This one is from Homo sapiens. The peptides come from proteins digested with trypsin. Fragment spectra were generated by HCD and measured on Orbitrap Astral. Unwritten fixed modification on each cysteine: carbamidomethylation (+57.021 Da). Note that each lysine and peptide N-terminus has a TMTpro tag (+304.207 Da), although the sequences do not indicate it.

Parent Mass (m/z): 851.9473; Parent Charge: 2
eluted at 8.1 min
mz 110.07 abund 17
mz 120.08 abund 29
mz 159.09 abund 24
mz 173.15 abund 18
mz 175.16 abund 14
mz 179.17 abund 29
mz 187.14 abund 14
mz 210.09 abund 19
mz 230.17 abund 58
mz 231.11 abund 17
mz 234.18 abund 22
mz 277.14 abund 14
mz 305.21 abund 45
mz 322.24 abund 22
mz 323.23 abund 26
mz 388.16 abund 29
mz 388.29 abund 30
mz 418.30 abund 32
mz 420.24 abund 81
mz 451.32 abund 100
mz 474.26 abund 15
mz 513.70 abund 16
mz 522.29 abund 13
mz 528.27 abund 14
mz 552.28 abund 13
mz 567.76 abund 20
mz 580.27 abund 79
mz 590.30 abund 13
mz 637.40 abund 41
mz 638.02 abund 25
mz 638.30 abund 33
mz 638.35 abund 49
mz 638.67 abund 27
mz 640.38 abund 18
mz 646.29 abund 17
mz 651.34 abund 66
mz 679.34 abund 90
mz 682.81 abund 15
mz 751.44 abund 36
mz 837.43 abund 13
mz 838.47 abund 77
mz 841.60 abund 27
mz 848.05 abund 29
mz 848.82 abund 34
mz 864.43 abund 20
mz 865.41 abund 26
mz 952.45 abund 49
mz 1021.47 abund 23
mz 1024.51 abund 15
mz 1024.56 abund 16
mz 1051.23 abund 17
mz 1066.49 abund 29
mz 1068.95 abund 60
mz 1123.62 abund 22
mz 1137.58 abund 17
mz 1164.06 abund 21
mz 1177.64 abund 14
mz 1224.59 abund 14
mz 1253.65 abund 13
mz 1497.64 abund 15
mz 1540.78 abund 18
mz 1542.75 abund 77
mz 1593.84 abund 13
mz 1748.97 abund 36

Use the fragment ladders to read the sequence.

Neutral mass 1701.880 Da (precursor m/z 851.9473, 2+).

The y ladder begins at 19.018 (water plus a proton) and is read from the C-terminus:
y1 451.32: +432.30 = K(+304.21)
y2 637.40: +186.08 = W
y3 751.44: +114.04 = N
y4 838.47: +87.03 = S
y5 1024.56: +186.09 = W
y6 1123.62: +99.06 = V
Gap between the last y ion and the whole peptide (MH+): 579.27 = a mass that would fit C(+57.02) + D, after taking off the terminal +304.21

In the b series, reading runs from the N-terminus and begins at a proton (1.007):
b1 420.24: +419.23 = D with the terminal +304.21
b2 580.27: +160.03 = C(+57.02)
b3 679.34: +99.07 = V
b4 865.41: +186.07 = W
b5 952.45: +87.04 = S
b6 1066.49: +114.04 = N
From the final b ion to the whole peptide (MH+ minus water): 618.39 = a mass that would fit K(+304.21) + W

The peptide that matches is DCVWSNWK, with a calculated mass of 1701.879 Da.

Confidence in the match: firm, 99%
Explained peaks: {"451.32": "y1", "637.40": "y2", "751.44": "y3", "838.47": "y4", "1024.56": "y5", "1123.62": "y6", "420.24": "b1", "580.27": "b2", "679.34": "b3", "865.41": "b4", "952.45": "b5", "1066.49": "b6", "552.28": "a2", "651.34": "a3", "388.16": "WSN internal", "159.09": "Imm-W", "305.21": "whole tag"}